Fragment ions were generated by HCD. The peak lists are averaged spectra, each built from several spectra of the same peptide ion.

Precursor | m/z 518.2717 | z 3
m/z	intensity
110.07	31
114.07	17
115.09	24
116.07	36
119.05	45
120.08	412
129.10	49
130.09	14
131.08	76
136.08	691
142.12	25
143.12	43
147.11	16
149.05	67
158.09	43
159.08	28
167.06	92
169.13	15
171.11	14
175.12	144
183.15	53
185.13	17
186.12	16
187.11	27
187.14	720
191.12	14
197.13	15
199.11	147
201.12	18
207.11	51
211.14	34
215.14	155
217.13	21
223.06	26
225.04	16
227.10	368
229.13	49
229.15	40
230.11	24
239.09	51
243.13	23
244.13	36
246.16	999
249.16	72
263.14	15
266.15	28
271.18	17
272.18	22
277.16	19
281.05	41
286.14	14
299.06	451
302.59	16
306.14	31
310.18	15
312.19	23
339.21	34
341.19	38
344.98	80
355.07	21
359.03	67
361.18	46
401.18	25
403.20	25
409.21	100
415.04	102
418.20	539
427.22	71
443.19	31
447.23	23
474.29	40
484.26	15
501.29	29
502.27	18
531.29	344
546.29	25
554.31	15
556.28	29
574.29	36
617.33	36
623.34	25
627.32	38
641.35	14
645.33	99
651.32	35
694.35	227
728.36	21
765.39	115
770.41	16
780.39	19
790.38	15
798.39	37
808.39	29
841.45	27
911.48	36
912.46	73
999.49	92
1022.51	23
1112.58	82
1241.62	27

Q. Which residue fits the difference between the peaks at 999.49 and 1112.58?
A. Gap 113.09: leucine or isoleucine (L/I), residue mass 113.08.

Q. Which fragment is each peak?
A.
175.12	y1
246.16	y2
361.18	y3
418.20	y4
531.29	y5
266.15	y5++
694.35	y6
765.39	y7
912.46	y8
999.49	y9
1112.58	y10
1241.62	y11
215.14	b2
312.19	b3
554.31	b5
641.35	b6
1022.51	b9
158.09	y1-NH3
229.13	y2-NH3
401.18	y4-NH3
197.13	b2-H2O
623.34	b6-H2O
770.41	b7-H2O
841.45	b8-H2O
187.14	a2
143.12	internal-LG-CO
171.11	internal-LG
183.15	internal-LP-CO
199.11	internal-PE-CO
201.12	internal-LS
211.14	internal-LP
227.10	internal-PE
243.13	internal-EL
249.16	internal-YL-CO
277.16	internal-YL
286.14	internal-LGD
306.14	internal-SFA
427.22	internal-PELS
574.29	internal-PELSF
645.33	internal-PELSFA
120.08	immonium F
136.08	immonium Y

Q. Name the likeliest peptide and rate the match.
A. TLPELSFAYLGDAR
Match confidence: 0.99
Other candidates: none